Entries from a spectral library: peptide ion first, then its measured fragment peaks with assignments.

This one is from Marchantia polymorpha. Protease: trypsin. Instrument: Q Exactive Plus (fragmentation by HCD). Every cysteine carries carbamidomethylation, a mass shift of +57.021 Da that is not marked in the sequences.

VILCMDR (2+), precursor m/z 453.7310
101.071 3; 102.055 6; 104.053 3 <immonium M>; 110.071 3; 112.087 3 <immonium R-NH3>; 120.081 29; 127.086 7; 129.102 13
130.065 3; 130.087 7; 131.118 3; 136.075 4; 141.102 4; 145.097 8; 147.113 10; 155.081 11
155.117 5; 158.092 3 <y1-NH3>; 159.092 3; 159.113 7; 171.076 3; 173.092 5; 173.128 42; 175.119 28 <y1>
183.113 4; 185.128 2; 185.165 77 <a2>; 185.181 3; 187.107 5; 196.144 2; 197.128 3; 197.165 8
199.071 4; 199.107 2; 199.180 5; 200.139 12; 201.123 13; 207.112 3; 213.159 28 <b2>; 215.139 3
216.097 5; 227.102 2; 227.174 2; 228.135 2; 233.164 4; 240.134 2; 244.092 3; 244.163 7
258.143 2; 268.106 3; 270.146 6; 274.121 5; 288.156 2; 288.202 2; 290.146 2 <y2>; 298.140 2
341.191 4; 342.128 4; 344.180 2; 347.654 5 <y5++>; 381.178 2; 396.159 2; 402.202 3; 404.159 2 <y3-NH3>
406.186 7; 421.184 11 <y3>; 421.718 3; 445.247 3; 456.215 2; 466.238 3; 474.247 4; 496.201 3
514.275 6; 519.270 16; 529.307 5; 555.289 3; 564.188 5 <y4-NH3>; 573.322 7; 581.216 34 <y4>; 591.294 2
602.798 5; 618.336 4; 631.308 7; 645.364 3; 647.325 7; 664.399 5; 666.343 4; 672.399 3
684.331 3; 694.299 100 <y5>; 705.368 30; 716.396 4; 732.398 2; 734.407 3; 759.421 2; 794.389 4
807.386 14 <y6>; 815.378 3; 816.367 3; 863.469 3
P(correct): 99%

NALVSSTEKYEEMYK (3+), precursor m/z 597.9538
102.055 6 <immonium E>; 104.053 7 <immonium M>; 113.071 15; 115.050 7; 120.081 17; 124.039 11; 129.102 38 <y1-H2O>; 130.086 17 <y1-NH3>
136.075 37 <immonium Y>; 141.066 33; 143.118 4; 147.112 32 <y1>; 157.133 20 <int. AL-CO>; 158.092 100 <a2>; 159.112 7 <int. VS-CO>; 173.092 5
173.128 4; 175.118 8; 185.128 20 <int. AL>; 185.164 35 <int. LV-CO>; 186.087 59 <b2>; 187.107 7 <int. VS>; 188.037 13; 195.112 6
199.180 5; 203.101 4 <int. TE-CO>; 204.134 5; 205.064 48; 213.159 12 <int. LV>; 215.139 4; 231.096 8 <int. TE>; 237.123 8
240.133 19; 243.133 3; 254.150 7; 258.108 5; 265.116 7; 271.176 5 <a3>; 281.161 5 <b3-H2O>; 282.144 10 <b3-NH3>
286.175 4; 290.152 4; 292.164 4 <y2-H2O>; 294.181 6; 299.171 38 <b3>; 310.175 27 <y2>; 344.182 4; 387.150 4
422.156 4 <int. YEE>; 423.201 4 <y3-H2O>; 438.725 6; 441.215 11 <y3>; 446.261 4; 489.277 4; 495.728 4 <y7++>; 519.800 7
532.267 7; 554.240 11; 563.269 7; 570.254 9 <y4>; 586.603 13; 588.800 5; 589.294 4; 610.777 12 <y9++>
645.288 3 <y10-H2O++>; 654.294 24 <y10++>; 667.326 14; 680.298 5; 681.287 6 <y5-H2O>; 688.381 3; 688.803 9 <y11-H2O++>; 697.809 89 <y11++>
699.301 9 <y5>; 716.409 5; 730.334 3; 738.337 6 <y12-H2O++>; 745.436 4; 747.343 78 <y12++>; 780.410 18; 795.376 4 <y13-NH3++>
803.885 43 <y13++>; 839.400 12 <y14++>; 844.391 15; 845.479 4; 862.364 25 <y6>; 876.447 35; 909.442 5; 954.394 6
990.458 16 <y7>; 1010.497 9; 1081.523 6; 1085.433 5; 1119.500 9 <y8>; 1120.488 4; 1220.543 9 <y9>; 1248.502 4
1297.582 4; 1307.587 9 <y10>; 1394.609 21 <y11>; 1503.663 4
P(correct): 99%

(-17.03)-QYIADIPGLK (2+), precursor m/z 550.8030
101.071 1 <immonium Q>; 120.081 2; 129.102 6 <y1-H2O>; 130.065 1; 130.086 5 <y1-NH3>; 136.075 6 <immonium Y>; 143.118 4 <int. GL-CO>; 147.113 10 <y1>
155.081 5 <int. PG>; 157.097 6; 157.133 6 <int. IA-CO>; 159.092 3; 167.055 2; 167.081 3; 171.113 2 <int. GL>; 173.127 2
175.119 2; 185.092 10; 185.129 4 <int. IA>; 185.164 1; 187.071 1 <int. AD>; 187.086 1; 201.123 3 <int. DI-CO>; 211.144 1 <int. IP>
225.043 2; 228.135 2; 229.118 2 <int. DI>; 239.094 8; 240.170 2; 242.186 1 <y2-H2O>; 247.107 15 <a2>; 249.158 1
260.197 4 <y2>; 268.165 10 <int. IPG>; 274.187 1; 275.102 5 <b2>; 280.165 4; 286.175 2; 295.102 2; 298.176 3
299.062 1; 300.155 13 <int. IAD>; 317.217 6 <y3>; 328.187 2; 347.228 2; 353.255 1; 360.191 17 <a3>; 369.122 2
383.190 1 <int. DIPG>; 388.186 29 <b3>; 396.259 4 <y4-H2O>; 408.222 2; 413.752 1 <y8++>; 414.270 100 <y4>; 436.218 2; 454.230 2
457.235 1; 459.222 8 <b4>; 462.255 2; 496.278 1; 509.344 3; 527.355 31 <y5>; 539.314 1; 545.344 1
567.314 2; 574.243 4 <b5>; 575.342 2; 642.380 39 <y6>; 673.397 2; 689.380 5; 695.402 2 <y7-H2O>; 713.417 72 <y7>
723.400 1; 802.467 8; 826.502 5 <y8>; 910.498 4; 915.558 5; 916.546 2; 1002.578 9
P(correct): 99%

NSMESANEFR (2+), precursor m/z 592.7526
101.071 11; 101.108 5; 102.055 12 <immonium E>; 104.053 52 <immonium M>; 104.071 5; 115.050 11; 120.081 16 <immonium F>; 129.066 13
129.102 29; 130.086 13; 131.990 4; 136.075 18; 137.283 4; 143.081 9; 143.117 5; 147.113 22
157.060 16; 158.093 5 <y1-NH3>; 159.076 5 <int. SA>; 167.056 7; 167.080 4; 168.076 4; 170.864 5; 173.128 8
174.087 38 <a2>; 175.119 30 <y1>; 183.148 4; 184.071 11 <b2-H2O>; 185.057 5 <b2-NH3>; 186.087 5 <int. AN>; 191.085 11 <int. SM-CO>; 199.071 5 <int. ES-H2O>
202.082 49 <b2>; 207.113 6; 210.511 4; 215.139 6; 217.082 4 <int. ES>; 219.079 11 <int. SM>; 228.134 4; 233.095 7 <int. ME-CO>
234.143 7; 239.094 17; 244.165 4; 249.120 5; 253.091 10; 261.089 11 <int. ME>; 266.831 5; 274.187 7
285.009 24; 288.101 7; 299.061 23; 305.158 6 <y2-NH3>; 307.585 4; 311.172 8; 315.113 14 <b3-H2O>; 316.096 11 <b3-NH3>
322.187 23 <y2>; 333.122 21 <b3>; 344.971 4; 348.121 7 <int. SME>; 349.334 4; 355.069 88; 366.181 6; 418.995 7
421.116 5; 421.168 5; 461.690 5; 483.211 4 <y8-H2O++>; 506.196 5; 561.239 11; 565.275 24 <y4>; 566.256 5
574.255 8; 574.342 7; 575.250 5; 636.310 32 <y5>; 683.210 6; 721.334 5; 723.338 85 <y6>; 818.433 8
834.374 21 <y7-H2O>; 835.364 9 <y7-NH3>; 852.383 100 <y7>; 983.422 52 <y8>; 1066.047 7; 1066.847 6; 1070.461 8 <y9>; 1080.441 24
1081.464 6
P(correct): 99%